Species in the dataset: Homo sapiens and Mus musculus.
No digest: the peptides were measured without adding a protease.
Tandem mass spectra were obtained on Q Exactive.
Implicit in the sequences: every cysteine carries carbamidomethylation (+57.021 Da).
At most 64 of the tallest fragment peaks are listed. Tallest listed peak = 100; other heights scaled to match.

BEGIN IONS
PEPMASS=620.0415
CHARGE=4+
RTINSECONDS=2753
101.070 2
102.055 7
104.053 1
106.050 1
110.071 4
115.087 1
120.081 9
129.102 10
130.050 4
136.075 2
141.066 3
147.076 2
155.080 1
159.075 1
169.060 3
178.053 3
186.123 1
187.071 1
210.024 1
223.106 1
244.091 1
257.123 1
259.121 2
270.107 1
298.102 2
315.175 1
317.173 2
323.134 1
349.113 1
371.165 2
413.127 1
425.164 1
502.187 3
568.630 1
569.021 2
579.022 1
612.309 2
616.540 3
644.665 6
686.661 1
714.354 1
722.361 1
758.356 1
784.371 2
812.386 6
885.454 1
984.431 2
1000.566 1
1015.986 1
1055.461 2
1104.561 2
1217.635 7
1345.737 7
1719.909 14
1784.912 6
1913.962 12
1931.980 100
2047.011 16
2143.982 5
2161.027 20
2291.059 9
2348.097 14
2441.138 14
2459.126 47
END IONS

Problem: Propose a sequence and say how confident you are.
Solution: EGEDDPDRSMKLSFRTRAYGF [99%]

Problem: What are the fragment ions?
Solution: 102.055 [a1], 104.053 [M immonium], 120.081 [F immonium], 136.075 [Y immonium], 159.075 [a2], 169.060 [b2-H2O], 187.071 [b2], 223.106 [y2], 298.102 [b3-H2O], 413.127 [b4-H2O], 612.309 [y15^3], 644.665 [y16^3], 714.354 [y6], 1104.561 [y9], 1217.635 [y10], 1345.737 [y11], 1719.909 [y14], 1913.962 [y16-H2O], 1931.980 [y16], 2047.011 [y17], 2291.059 [y19], 2348.097 [y20]